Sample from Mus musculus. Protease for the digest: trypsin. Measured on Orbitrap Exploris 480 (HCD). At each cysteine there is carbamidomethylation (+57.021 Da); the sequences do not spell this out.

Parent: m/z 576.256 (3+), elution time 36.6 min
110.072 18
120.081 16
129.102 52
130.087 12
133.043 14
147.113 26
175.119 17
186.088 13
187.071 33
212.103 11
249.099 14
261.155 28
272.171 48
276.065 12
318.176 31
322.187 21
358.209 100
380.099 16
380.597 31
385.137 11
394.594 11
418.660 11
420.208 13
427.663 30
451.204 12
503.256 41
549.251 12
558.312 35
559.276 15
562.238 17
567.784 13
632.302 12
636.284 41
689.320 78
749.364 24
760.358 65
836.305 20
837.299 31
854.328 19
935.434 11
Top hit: QHQGQCDLAGEGQGGGK
P(correct): 99%
Modified residues: only the fixed ones
Elemental formula: C67H107N25O27S
Bond coverage: 9 of 16
Species: Mus musculus
Neutral mass: 1725.746 Da
Order not shown by the fragments: Q1-G4, Q5-D7, G12-Q13
Peak labels: {"110.072": "imm H", "129.102": "y1-H2O", "130.087": "y1-NH3", "133.043": "imm C(cam)", "147.113": "y1", "186.088": "internal QG", "187.071": "internal GE", "249.099": "b2-NH3", "261.155": "y3", "276.065": "internal CD", "318.176": "y4", "418.660": "b7-H2O 2+", "427.663": "b7 2+", "451.204": "b4", "503.256": "y6", "562.238": "b5-NH3", "632.302": "y7", "689.320": "y8", "760.358": "y9", "836.305": "b7-H2O", "837.299": "b7-NH3"}